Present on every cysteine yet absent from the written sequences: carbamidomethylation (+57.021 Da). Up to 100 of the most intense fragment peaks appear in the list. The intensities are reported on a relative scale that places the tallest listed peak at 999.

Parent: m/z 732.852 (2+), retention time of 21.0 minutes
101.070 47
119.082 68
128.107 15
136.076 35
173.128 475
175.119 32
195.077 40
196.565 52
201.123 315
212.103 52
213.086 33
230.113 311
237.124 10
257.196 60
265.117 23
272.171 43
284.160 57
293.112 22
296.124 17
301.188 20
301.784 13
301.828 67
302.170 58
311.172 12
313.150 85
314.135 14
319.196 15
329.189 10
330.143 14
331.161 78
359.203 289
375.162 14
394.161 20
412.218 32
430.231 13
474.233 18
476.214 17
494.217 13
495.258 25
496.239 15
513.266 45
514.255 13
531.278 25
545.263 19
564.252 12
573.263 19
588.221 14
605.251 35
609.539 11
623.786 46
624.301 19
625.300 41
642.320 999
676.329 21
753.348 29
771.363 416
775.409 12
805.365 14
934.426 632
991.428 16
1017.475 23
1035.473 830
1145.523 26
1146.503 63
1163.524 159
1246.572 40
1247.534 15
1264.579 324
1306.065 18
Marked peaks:
ion	m/z
y1+ +R	175.119
y2+ +P	272.171
y3+ +S	359.203
y4+ +D	474.233
y5+ +A	545.263
y6+ +P	642.320
y7+ +E	771.363
y8+ +Y	934.426
y9+ +T	1035.473
y10+ +Q	1163.524
y11+ +T	1264.579
b2+ +TV	201.123
b3+ +T	302.170
b4+ +Q	430.231
b5+ +T	531.278
y6-NH3+	625.300
y6-NH3++	313.150
y7-H2O+	753.348
y10-H2O+	1145.523
y10-NH3+	1146.503
y10-H2O++	573.263
y11-H2O+	1246.572
y11-H2O++	623.786
b3-H2O+	284.160
b4-H2O+	412.218
b5-H2O+	513.266
b5-NH3+	514.255
b6-H2O+	676.329
b7-H2O+	805.365
a2+	173.128
internal TQ-H2O	212.103
internal TQ	230.113
internal TY-CO	237.124
internal TY	265.117
internal YE	293.112
internal TQT	331.161
internal TYE	394.161
imm. Q	101.070
imm. Y	136.076
Putative IDs:
* TVTQTYEPADSPR (99%)
Modified residues: none
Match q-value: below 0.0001
Observed mass: 1463.689 Da

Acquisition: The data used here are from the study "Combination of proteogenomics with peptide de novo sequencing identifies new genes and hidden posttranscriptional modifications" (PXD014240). Organism of origin: Sordaria macrospora. Recorded for this sample: strain: R19027 (wild type); genotype: wild type; genome: PRJNA391581; material: mycelium; time: 7 days; medium: BMM liquid medium; method: trypsin digestion, pH 8. Digestion enzyme: trypsin.